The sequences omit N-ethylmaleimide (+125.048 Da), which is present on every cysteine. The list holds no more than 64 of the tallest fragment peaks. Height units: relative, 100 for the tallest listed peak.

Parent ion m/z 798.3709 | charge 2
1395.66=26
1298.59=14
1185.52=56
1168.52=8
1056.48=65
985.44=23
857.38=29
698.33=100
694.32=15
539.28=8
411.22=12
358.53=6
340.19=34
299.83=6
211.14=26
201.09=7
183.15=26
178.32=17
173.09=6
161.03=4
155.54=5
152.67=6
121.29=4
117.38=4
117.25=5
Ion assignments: 698.33 is y12++, 1056.48 is y9, 1185.52 is y10, 340.19 is int EPL, 857.38 is y7, 183.15 is int PL-CO, 1395.66 is y12, 211.14 is int PL, 985.44 is y8, 694.32 is y6, 411.22 is b4, 539.28 is int PLEAQ, 201.09 is b2, 173.09 is a2
Peptide candidates:
1. AEPLEAQYEMSATR - 0.65
2. AEPIEAQYEMSATR - 0.35
These differ only by I and L, which have the same mass.
Neutral mass: 1594.727 Da

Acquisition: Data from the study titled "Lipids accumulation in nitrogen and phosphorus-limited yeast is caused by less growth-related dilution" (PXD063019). Species in the dataset: Yarrowia lipolytica and Rhodotorula toruloides. Sample details: strain: IFO0880; material: cells; method: label-free data-dependent acquisition, Orbitrap Fusion Lumos. The protease here was trypsin. MS/MS fragmentation: HCD.